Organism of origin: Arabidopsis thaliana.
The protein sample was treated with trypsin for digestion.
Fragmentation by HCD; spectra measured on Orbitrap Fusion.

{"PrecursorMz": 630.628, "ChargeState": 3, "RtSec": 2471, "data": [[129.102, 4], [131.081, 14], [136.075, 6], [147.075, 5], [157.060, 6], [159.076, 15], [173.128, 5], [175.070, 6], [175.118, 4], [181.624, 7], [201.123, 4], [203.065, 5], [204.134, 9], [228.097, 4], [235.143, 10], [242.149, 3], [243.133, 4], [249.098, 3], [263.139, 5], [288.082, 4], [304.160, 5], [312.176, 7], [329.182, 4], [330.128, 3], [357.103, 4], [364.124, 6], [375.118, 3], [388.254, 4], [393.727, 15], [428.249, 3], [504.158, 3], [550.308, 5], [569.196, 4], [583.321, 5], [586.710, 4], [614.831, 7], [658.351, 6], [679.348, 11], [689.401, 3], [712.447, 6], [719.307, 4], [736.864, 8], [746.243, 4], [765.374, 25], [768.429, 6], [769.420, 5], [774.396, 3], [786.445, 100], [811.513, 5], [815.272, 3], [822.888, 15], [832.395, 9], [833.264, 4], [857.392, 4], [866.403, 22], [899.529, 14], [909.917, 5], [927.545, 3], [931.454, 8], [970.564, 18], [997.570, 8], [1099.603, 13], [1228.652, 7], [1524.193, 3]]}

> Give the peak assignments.
204.134  y2 +GK
786.445  y7
393.727  y7++
899.529  y8 +I
970.564  y9 +A
1099.603  y10 +E
550.308  y10++
1228.652  y11 +E
614.831  y11++
679.348  y12++ +E
736.864  y13++ +D
765.374  y14++ +G
822.888  y15++ +D
866.403  y16++ +S
909.917  y17++ +S
159.076  b2 +AS
129.102  y1-H2O
768.429  y7-H2O
769.420  y7-NH3
857.392  y16-H2O++
228.097  b3-H2O
131.081  a2
147.075  int. SS-CO
157.060  int. SS-H2O
175.070  int. SS
203.065  int. SD
288.082  int. DGD
330.128  int. EEA
583.321  int. PLRSE

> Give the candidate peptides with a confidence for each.
ASSDGDEEEAIPLRSEGK
ID confidence: confident

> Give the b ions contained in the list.
b2.

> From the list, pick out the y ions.
y2, y7, y8, y9, y10, y11, y12, y13, y14, y15, y16 and y17.

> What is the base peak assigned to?
m/z 786.445 = y7; the last 7 residues (PLRSEGK), charge 1+.